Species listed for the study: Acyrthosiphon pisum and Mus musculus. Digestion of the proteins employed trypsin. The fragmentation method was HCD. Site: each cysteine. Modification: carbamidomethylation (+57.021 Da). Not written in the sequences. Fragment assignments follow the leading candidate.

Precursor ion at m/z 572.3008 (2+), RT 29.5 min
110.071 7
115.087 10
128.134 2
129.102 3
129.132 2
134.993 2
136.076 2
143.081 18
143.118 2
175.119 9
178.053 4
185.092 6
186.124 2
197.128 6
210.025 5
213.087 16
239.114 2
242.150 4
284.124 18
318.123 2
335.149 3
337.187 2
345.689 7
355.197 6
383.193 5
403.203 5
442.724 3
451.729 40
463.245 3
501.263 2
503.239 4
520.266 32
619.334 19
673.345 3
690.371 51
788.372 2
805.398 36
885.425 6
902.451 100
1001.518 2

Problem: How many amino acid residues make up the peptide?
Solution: It contains 11 residues.

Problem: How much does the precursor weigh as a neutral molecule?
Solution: Result 1142.587 Da; calc: (m/z − 1.00728) × 2.

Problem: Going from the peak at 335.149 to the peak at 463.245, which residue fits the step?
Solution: Difference 128.096, in line with lysine (K) (residue mass 128.095).

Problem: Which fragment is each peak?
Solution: 175.119: y1 +R, 335.149: y2 +C, 463.245: y3 +K, 520.266: y4 +G, 619.334: y5 +V, 690.371: y6 +A, 345.689: y6(2+), 805.398: y7 +D, 403.203: y7(2+), 902.451: y8 +P, 451.729: y8(2+), 1001.518: y9 +V, 501.263: y9(2+), 143.081: b2 +AA, 242.150: b3 +V, 318.123: y2-NH3, 503.239: y4-NH3, 673.345: y6-NH3, 788.372: y7-NH3, 885.425: y8-NH3, 442.724: y8-H2O(2+), 115.087: a2, 185.092: int. PD-CO, 186.124: int. GK, 197.128: int. VP, 213.087: int. PD, 284.124: int. PDA, 383.193: int. AVPD

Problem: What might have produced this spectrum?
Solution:
* AAVPDAVGKCR (0.99)

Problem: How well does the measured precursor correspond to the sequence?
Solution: Calculation gives m/z 572.3006, hence an error of +0.4 ppm.

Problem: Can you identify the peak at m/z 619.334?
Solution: The peak at m/z 619.334 is y5: the last 5 residues (VGKCR), charge 1+.

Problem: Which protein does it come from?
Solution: Sodium/potassium-transporting ATPase subunit alpha-1 (Atp1a1, Q8VDN2, Mus musculus), residues 597 to 607; the same sequence is also encoded elsewhere (other genes: 2).